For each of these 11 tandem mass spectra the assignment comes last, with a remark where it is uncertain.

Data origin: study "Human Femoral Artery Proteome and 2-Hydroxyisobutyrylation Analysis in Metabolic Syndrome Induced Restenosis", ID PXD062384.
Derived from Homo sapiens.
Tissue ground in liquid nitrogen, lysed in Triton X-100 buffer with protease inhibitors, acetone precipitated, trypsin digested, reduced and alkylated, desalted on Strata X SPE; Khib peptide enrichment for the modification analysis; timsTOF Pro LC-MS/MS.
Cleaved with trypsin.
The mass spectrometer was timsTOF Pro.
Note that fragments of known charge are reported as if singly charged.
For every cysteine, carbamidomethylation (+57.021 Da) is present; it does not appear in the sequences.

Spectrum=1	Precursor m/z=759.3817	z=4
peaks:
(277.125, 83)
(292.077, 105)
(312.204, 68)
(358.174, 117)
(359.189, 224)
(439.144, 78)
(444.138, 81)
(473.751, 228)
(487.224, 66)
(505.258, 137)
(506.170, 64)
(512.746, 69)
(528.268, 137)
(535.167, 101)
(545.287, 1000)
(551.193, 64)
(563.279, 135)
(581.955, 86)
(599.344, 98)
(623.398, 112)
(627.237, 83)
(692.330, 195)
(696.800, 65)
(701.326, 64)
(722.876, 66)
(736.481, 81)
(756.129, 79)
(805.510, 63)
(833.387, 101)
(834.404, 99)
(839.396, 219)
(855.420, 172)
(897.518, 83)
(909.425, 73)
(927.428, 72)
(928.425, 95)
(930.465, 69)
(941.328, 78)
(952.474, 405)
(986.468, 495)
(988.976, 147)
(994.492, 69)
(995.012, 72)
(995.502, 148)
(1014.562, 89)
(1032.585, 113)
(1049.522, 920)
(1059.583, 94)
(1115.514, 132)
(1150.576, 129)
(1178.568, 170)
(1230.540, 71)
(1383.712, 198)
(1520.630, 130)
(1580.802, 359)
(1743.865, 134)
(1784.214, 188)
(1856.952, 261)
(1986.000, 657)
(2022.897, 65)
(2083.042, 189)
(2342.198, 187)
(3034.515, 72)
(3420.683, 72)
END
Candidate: RKPQIICYPETGHYIEPPYFPLCR - 90%
Peak identities:
- y4, 545.287
- y6 +YF, 855.420
- y7 +P, 952.474
- y8 +P, 1049.522
- y9 +E, 1178.568
- b5, 623.398
- b5(2+), 312.204
- b6 +I, 736.481
- b8 +CY, 1059.583
- b13, 1580.802
- b14 +Y, 1743.865
- b14(3+), 581.955
- b15 +I, 1856.952
- b16 +E, 1986.000
- b17 +P, 2083.042
- precursor, 3034.515
- PPY internal, 358.174

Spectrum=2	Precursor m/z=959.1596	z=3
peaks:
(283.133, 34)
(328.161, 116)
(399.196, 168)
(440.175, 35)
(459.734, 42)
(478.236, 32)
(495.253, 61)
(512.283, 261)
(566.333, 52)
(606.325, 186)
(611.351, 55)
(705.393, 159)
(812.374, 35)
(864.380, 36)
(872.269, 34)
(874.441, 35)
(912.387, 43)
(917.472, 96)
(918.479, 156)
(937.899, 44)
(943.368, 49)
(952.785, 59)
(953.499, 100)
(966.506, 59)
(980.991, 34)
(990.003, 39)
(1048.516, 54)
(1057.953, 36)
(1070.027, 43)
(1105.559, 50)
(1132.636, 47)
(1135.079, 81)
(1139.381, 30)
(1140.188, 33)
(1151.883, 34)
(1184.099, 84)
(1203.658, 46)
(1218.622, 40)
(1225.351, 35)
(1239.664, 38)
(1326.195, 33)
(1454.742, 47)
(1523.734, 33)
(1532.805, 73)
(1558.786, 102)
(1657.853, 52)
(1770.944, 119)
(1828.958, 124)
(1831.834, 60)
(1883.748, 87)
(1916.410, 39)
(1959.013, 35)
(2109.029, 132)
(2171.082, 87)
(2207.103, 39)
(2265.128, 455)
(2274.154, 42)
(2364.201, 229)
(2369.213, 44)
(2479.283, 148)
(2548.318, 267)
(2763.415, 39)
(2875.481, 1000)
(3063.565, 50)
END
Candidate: NNVALVGVMSHELGHVLGMPDVPFNTK - 99%
Peak identities:
- y5, 606.325
- y6 +V, 705.393
- y8 +PD, 917.472
- y9 +M, 1048.516
- y11 +LG, 1218.622
- y13 +HV, 1454.742
- y19, 2109.029
- y21 +GV, 2265.128
- y22 +V, 2364.201
- y24 +AL, 2548.318
- b3 +NNV, 328.161
- b4 +A, 399.196
- b5 +L, 512.283
- b6 +V, 611.351
- b15, 1558.786
- b16 +V, 1657.853
- b17 +L, 1770.944
- b19 +GM, 1959.013
- b21 +PD, 2171.082
- b23(2+) +VP, 1184.099
- y18-NH3(2+), 980.991
- b5-NH3, 495.253
- b11-NH3, 1105.559
- precursor-NH3(3+), 953.499
- precursor, 2875.481

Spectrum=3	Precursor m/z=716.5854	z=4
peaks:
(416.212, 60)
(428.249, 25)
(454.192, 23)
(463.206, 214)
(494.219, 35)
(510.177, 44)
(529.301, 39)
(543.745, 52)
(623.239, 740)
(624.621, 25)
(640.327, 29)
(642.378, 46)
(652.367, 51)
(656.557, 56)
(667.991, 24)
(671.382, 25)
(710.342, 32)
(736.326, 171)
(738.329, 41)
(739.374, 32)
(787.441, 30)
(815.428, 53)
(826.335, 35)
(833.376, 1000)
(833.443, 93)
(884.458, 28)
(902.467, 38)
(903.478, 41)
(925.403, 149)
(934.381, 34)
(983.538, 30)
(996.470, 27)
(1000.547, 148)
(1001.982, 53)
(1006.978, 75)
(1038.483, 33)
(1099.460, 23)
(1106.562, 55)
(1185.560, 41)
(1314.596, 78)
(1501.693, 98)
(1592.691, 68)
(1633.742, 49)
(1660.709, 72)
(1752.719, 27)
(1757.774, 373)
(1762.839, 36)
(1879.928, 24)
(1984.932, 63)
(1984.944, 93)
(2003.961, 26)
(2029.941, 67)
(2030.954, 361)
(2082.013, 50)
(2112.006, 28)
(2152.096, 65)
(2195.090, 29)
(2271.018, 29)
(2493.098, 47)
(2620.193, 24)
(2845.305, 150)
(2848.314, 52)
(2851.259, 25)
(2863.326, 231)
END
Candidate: ELKGELYCLPCHDKMGVPICGACR - 90%
Peak identities:
- y4, 463.206
- y5 +C, 623.239
- y6 +I, 736.326
- y7 +P, 833.376
- y14, 1660.709
- y15 +P, 1757.774
- y21, 2493.098
- b4, 428.249
- b7 +ELY, 833.443
- b9 +CL, 1106.562
- b17, 2030.954
- b6-H2O, 652.367
- b7-H2O, 815.428
- b17-H2O(2+), 1006.978
- precursor, 2863.326
- PCHD internal, 510.177

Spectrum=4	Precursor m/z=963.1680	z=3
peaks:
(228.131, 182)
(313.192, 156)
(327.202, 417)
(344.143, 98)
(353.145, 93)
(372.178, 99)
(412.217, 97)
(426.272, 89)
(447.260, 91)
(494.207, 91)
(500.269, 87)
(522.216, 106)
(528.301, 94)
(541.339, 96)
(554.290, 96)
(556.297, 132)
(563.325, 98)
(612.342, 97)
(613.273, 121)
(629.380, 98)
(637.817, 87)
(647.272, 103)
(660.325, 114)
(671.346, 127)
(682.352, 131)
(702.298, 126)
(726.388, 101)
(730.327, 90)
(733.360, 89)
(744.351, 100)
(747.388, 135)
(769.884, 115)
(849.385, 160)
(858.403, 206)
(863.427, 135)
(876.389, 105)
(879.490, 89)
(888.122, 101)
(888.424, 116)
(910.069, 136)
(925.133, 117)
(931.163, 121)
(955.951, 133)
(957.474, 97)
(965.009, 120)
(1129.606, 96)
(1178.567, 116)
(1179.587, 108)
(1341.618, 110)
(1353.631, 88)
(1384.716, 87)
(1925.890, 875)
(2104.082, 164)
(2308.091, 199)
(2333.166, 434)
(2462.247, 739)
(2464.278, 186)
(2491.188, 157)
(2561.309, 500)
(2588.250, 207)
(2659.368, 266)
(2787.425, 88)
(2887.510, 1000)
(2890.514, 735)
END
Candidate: VQVVEDICLLNIQGKPHGMEGALPNR - 60%
Peak identities:
- y11, 1178.567
- y13(2+) +GK, 682.352
- y21, 2333.166
- y22 +E, 2462.247
- y23 +V, 2561.309
- b2 +VQ, 228.131
- b3 +V, 327.202
- b4 +V, 426.272
- precursor, 2887.510
- VED internal, 344.143

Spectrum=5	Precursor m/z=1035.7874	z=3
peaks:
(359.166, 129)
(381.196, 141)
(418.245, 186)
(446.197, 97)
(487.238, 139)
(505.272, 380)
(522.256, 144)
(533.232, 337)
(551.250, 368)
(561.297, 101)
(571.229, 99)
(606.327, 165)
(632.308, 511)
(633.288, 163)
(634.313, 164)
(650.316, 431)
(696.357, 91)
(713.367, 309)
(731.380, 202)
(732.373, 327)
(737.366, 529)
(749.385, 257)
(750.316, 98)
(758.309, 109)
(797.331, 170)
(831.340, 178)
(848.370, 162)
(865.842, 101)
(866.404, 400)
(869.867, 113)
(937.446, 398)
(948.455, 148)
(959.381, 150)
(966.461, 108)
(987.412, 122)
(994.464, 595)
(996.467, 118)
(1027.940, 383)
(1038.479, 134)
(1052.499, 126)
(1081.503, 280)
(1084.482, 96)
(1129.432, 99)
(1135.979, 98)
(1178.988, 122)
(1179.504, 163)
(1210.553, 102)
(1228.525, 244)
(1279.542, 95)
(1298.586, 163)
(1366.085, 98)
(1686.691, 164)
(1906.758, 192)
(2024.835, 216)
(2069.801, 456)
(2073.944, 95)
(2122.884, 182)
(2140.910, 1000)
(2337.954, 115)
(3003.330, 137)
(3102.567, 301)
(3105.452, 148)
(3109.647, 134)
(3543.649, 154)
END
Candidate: STFQSVVSESPQEDSAEDTSGAEMTSGVSR - 90%
Peak identities:
- y4, 418.245
- y5 +S, 505.272
- y6 +T, 606.327
- y7 +M, 737.366
- y8 +E, 866.404
- y9 +A, 937.446
- y10 +G, 994.464
- y11 +S, 1081.503
- y21, 2140.910
- y23(2+) +SE, 1178.988
- y24(2+) +V, 1228.525
- b5, 551.250
- b6 +V, 650.316
- b7 +V, 749.385
- b10 +SES, 1052.499
- b19, 2024.835
- y13-H2O, 1279.542
- y21-H2O, 2122.884
- b4-H2O, 446.197
- b5-H2O, 533.232
- b6-H2O, 632.308
- b6-NH3, 633.288
- b7-H2O, 731.380
- b18-NH3, 1906.758

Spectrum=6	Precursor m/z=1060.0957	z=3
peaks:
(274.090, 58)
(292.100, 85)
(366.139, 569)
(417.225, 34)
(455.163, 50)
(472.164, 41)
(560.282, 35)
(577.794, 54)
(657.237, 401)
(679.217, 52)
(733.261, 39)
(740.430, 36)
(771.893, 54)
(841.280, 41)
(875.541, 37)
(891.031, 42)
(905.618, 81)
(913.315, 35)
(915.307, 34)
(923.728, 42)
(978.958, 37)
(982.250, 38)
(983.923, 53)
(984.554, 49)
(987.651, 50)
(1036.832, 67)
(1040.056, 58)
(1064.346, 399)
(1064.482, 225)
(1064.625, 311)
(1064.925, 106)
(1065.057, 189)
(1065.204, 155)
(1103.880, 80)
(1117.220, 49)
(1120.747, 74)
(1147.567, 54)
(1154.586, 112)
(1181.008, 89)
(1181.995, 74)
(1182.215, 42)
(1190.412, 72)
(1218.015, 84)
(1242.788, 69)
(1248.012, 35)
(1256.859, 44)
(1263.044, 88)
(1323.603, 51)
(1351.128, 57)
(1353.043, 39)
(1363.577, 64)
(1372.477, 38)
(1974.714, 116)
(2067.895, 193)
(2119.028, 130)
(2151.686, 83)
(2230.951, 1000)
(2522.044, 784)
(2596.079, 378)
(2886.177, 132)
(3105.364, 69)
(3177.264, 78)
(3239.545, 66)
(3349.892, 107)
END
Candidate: TEQDHYETDYTTGGESCDELEEDWIR - 35%
Peak identities:
- y22(2+), 1353.043
- b17, 1974.714

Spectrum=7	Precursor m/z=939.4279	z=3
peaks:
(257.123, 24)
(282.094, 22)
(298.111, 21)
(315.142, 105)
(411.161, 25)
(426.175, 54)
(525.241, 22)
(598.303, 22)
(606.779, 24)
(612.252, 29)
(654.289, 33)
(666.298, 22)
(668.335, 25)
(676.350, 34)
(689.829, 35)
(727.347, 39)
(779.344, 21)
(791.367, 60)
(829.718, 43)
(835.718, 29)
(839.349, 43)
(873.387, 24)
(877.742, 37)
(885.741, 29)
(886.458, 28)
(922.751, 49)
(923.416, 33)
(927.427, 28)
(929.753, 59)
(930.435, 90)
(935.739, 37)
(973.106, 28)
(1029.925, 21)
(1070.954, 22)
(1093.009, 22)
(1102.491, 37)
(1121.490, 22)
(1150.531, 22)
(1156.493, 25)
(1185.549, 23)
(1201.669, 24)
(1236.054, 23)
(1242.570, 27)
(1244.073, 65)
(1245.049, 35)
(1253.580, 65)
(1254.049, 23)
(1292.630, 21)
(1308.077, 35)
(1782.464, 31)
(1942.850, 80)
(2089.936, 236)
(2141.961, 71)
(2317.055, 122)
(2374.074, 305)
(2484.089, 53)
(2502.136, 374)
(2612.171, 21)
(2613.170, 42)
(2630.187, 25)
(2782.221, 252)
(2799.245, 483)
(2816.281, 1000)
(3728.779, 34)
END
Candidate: unassigned

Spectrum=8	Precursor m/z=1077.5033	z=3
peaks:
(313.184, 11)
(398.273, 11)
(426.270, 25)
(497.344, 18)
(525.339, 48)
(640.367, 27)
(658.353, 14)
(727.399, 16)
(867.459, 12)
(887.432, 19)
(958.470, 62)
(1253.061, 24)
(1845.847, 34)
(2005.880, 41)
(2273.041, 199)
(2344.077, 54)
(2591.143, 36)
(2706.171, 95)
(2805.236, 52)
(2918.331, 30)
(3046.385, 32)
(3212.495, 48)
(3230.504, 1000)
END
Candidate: IQAIPTYETVM[Oxidation]TFFKSFPENCCFLDR - 55%; or ALGALVDSCAPGLCPDWDSWDASKPVTNAR at M+1 - 15%
Peak identities (top candidate):
- y22, 2805.236
- y23 +I, 2918.331
- b3 +IQA, 313.184
- b4 +I, 426.270
- b20-NH3, 2344.077
- precursor, 3230.504

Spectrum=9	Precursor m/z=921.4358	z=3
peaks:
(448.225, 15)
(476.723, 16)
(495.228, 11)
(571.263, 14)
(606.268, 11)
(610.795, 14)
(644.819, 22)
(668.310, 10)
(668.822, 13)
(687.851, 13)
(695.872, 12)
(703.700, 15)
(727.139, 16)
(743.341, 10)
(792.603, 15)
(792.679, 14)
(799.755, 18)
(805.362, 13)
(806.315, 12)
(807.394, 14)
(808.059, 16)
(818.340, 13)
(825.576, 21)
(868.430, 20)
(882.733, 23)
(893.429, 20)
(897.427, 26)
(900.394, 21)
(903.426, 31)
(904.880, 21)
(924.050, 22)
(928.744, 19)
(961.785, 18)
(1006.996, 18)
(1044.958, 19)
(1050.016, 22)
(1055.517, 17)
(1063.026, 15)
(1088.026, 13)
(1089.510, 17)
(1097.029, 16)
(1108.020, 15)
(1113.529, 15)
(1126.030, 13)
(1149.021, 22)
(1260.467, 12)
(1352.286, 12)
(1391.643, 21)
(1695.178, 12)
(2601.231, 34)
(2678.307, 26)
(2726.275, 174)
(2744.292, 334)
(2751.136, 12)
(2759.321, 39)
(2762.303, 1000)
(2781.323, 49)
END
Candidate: no confident match

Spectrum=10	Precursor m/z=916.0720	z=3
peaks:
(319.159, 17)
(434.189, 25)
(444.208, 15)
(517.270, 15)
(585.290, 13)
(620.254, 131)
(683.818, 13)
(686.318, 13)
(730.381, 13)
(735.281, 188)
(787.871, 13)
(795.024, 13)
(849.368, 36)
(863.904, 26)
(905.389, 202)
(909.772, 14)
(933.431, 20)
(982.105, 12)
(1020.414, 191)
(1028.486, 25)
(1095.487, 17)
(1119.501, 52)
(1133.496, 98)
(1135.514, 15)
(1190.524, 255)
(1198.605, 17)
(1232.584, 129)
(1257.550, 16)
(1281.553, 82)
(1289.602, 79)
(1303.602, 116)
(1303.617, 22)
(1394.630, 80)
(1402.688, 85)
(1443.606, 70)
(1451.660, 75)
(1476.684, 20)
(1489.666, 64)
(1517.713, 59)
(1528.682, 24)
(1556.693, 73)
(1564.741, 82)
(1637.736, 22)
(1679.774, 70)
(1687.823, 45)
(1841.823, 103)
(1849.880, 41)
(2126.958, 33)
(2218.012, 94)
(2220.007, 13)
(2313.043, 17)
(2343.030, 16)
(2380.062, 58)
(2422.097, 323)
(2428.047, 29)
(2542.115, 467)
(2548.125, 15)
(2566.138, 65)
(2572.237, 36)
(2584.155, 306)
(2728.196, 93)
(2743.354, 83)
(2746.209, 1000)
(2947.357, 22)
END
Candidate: unassigned

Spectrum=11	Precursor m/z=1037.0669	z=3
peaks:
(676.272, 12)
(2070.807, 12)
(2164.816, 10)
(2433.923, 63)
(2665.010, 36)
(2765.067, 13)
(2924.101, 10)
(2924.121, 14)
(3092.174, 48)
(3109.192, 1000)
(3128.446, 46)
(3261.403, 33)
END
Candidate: GQCVNTPGDFECKCDEGYESGFM[Oxidation]M[Oxidation]MK - 20%; or GQCVNTPGDFECKCDEGYESGFM[Oxidation]MM[Oxidation]K - 20%; or GQCVNTPGDFECKCDEGYESGFMM[Oxidation]M[Oxidation]K - 15%
Peak identities (top candidate):
- y22, 2665.010
- y24 +CV, 2924.101
- precursor, 3109.192